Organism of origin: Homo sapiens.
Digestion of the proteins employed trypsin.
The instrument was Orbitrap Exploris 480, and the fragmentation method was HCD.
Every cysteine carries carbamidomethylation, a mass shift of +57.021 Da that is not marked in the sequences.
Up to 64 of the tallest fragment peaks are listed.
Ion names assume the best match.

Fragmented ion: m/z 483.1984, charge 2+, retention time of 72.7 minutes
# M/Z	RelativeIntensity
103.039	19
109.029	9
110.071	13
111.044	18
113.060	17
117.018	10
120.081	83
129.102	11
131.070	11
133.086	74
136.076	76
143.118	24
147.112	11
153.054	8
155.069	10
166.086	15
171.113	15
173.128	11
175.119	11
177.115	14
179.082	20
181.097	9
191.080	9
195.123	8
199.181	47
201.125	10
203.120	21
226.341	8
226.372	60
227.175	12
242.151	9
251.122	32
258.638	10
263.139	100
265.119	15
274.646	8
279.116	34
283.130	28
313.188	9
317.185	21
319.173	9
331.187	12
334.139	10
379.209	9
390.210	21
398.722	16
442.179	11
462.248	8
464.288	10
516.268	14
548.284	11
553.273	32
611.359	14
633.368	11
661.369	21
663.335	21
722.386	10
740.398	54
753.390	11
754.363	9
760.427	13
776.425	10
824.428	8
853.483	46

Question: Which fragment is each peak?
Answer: 166.086 is y1+, 263.139 is y2+, 279.116 is b2+, 442.179 is b3+, 251.122 is a2+, 120.081 is immonium F, 136.076 is immonium Y

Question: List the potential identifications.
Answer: FMYCTPF [0.85]; none of these [0.15]